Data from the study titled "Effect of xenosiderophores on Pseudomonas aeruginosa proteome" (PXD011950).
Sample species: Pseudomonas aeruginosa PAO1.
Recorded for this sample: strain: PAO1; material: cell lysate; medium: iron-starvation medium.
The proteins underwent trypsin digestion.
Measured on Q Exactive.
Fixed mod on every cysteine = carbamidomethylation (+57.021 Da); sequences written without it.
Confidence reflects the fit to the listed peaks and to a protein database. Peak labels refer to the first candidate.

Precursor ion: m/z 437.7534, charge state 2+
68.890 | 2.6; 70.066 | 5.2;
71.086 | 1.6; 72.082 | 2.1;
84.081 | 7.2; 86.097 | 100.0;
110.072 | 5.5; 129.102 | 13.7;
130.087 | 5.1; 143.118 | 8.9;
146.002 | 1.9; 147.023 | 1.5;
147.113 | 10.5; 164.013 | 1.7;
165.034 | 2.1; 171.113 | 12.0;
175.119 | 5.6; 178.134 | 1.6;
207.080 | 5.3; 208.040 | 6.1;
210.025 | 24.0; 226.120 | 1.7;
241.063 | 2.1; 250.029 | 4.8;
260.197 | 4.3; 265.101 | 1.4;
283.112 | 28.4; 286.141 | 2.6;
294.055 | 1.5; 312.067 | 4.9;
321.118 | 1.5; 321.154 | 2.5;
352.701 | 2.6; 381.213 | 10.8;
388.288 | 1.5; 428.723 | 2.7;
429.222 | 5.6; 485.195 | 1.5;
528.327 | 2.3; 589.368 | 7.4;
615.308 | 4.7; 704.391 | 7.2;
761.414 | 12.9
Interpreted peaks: 84.081 -> K-NH3 immonium, 86.097 -> L/I immonium, 129.102 -> y1-H2O, 130.087 -> y1-NH3, 143.118 -> a2, 147.113 -> y1, 171.113 -> b2, 260.197 -> y2, 286.141 -> b3, 352.701 -> y6++, 381.213 -> y7++, 388.288 -> y3, 589.368 -> y5, 615.308 -> b6, 704.391 -> y6, 761.414 -> y7
Ranking:
- LGDSNKLK [very high]
Precursor error: +0.3 ppm
Share of listed intensity explained: 62%
Cleavages seen: 6 of 7
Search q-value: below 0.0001
Source protein: Probable periplasmic serine endoprotease DegP-like (mucD, G3XD20)
Protein positions: 160-167
Observed mass: 873.492 Da